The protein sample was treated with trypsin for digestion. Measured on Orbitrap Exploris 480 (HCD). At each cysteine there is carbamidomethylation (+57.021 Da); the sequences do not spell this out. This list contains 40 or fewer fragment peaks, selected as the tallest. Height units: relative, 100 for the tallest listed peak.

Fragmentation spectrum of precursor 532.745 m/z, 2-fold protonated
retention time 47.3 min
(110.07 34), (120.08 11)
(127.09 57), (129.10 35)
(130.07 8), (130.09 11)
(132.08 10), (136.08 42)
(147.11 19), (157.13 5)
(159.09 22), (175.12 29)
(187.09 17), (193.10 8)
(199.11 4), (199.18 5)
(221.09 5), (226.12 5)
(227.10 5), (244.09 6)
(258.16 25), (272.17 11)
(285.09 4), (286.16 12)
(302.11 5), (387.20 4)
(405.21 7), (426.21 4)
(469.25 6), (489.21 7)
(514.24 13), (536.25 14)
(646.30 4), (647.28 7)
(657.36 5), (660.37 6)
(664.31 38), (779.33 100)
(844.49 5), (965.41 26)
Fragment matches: 175.12 is y1, 405.21 is y3, 536.25 is y4, 664.31 is y5, 779.33 is y6, 965.41 is y7, 286.16 is b2, 387.20 is y3-18, 646.30 is y5-18, 647.28 is y5-17, 258.16 is a2, 244.09 is int. DQ, 302.11 is int. WD, 159.09 is imm(W)
Best candidate: VWDQMTER
Assignment confidence: very strong, 99%
Alternative assignments: none found
Calculated mass: 1063.4757 Da; Intensity explained: 47%; Bond coverage: 6 of 7; Order not shown by the fragments: T6-E7